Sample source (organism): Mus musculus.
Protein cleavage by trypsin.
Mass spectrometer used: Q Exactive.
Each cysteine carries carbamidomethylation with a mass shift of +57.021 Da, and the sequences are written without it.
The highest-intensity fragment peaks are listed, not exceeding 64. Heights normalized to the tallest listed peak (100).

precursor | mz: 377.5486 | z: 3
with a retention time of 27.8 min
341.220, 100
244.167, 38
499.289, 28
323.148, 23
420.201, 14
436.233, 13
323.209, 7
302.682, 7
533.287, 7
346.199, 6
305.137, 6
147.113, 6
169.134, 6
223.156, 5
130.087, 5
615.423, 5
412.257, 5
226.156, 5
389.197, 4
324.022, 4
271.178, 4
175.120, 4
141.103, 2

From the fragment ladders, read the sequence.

For the precursor at m/z 377.5486 in charge state 3+, the neutral mass is 1129.624 Da.

y series from the C-terminal end, starting value H2O + H+ (19.018):
y1 147.113: +128.095 = K
y2 244.167: +97.054 = P
y3 341.220: +97.053 = P
y4 412.257: +71.037 = A
y5 499.289: +87.032 = S
What is left from the last y ion to MH+: 631.34 = an unread stretch

The b series goes from the N-terminus, and its starting value is a proton (1.007):
b 323.148: +322.141 = an unread stretch
b 436.233: +113.085 = L/I
b 533.287: +97.054 = P

Joining the ladders at b 533.287 and y 499.289: 99.06 = V

Result: [322.141]LPVSAPPK, incomplete where a mass is shown. L = Leu or Ile.

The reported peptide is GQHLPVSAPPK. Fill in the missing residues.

322.141: GQH, 322.139 by calculation
Total: 1129.624 Da calculated, 1129.624 Da from the precursor.

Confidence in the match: almost certain
Peaks accounted for:
130.087,y(1)-NH3+
147.113,y(1)+
226.156,y(2)-H2O+
244.167,y(2)+
305.137,b(3)-H2O+
323.148,b(3)+
323.209,y(3)-H2O+
341.220,y(3)+
412.257,y(4)+
436.233,b(4)+
499.289,y(5)+
533.287,b(5)+